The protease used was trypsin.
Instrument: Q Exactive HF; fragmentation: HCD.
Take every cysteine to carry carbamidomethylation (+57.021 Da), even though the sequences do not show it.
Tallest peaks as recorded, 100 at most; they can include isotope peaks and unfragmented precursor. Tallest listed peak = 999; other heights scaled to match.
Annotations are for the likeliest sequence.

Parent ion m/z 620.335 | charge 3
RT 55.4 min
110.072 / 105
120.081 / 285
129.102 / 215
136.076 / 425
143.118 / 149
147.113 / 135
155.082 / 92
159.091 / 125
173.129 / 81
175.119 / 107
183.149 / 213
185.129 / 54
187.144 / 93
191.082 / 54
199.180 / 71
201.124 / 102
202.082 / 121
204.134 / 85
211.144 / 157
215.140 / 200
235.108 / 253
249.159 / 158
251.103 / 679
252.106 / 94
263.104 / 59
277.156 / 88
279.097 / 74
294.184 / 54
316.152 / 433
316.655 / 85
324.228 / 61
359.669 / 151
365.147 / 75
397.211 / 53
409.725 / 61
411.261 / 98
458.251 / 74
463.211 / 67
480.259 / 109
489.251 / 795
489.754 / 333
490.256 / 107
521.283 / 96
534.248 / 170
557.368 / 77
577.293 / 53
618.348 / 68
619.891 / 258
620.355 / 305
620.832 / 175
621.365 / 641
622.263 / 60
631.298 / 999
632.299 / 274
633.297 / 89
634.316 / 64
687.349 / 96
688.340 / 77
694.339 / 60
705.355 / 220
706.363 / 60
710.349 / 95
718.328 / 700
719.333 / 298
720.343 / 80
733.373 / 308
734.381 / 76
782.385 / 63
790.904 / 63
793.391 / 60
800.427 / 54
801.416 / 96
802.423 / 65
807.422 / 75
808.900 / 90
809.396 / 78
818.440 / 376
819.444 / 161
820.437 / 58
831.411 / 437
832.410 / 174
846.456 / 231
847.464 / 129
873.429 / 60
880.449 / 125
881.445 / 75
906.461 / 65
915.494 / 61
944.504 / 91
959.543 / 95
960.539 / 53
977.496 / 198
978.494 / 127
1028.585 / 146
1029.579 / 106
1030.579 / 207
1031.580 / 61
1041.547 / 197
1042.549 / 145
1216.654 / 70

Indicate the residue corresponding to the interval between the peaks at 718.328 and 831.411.
A gap of 113.083 fits leucine or isoleucine (L/I), residue mass 113.084.

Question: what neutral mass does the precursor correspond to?
The calculation (m/z − 1.00728) × 3 returns 1857.983 Da.

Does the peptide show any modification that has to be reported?
Negative.

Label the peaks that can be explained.
y5 = 631.298 | y6 = 718.328 | y7 = 831.411 | y5 2+ = 316.152 | Y immonium = 136.076 | b7 = 818.440 | y6 isotope = 719.333 | y5 isotope = 632.299 | b6 = 705.355 | internal-LP-CO = 183.149 | y9 = 1041.547 | y7 isotope = 832.410 | y4 = 534.248 | b7 isotope = 819.444 | a2 = 249.159 | internal-LP = 211.144 | y6 2+ = 359.669 | b9 = 1028.585 | y9 isotope = 1042.549 | y1 = 175.119 | internal-LS = 201.124 | internal-PLLS = 411.261 | b7-NH3 = 801.416 | y9 2+ = 521.283 | b6-H2O = 687.349 | y8 = 944.504 | y5 2nd isotope = 633.297 | b2 = 277.156 | y5 2+ isotope = 316.655 | internal-LS-CO = 173.129 | b6-NH3 = 688.340 | y3 = 463.211 | b7-NH3 isotope = 802.423 | b5 = 634.316 | internal-LPL = 324.228 | b8 = 915.494 | b6 isotope = 706.363 | internal-AL = 185.129 | b7-H2O = 800.427

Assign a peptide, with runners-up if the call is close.
- YLQQTALPLLSPAQCR, near certain

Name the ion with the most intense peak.
m/z 631.298 is due to y5, that is, the last 5 residues (PAQCR), charge 1+.

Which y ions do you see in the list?
y1, y3, y4, y5, y6, y7, y8 and y9.

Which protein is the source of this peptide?
Peptidase S1 domain-containing protein (F2P81_001811, A0A6A4TTA2), residues 650 to 665; the same sequence is also encoded elsewhere (other genes: 1).

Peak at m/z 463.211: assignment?
That's y3 at m/z 463.211, in other words the last 3 residues (QCR), charge 1+.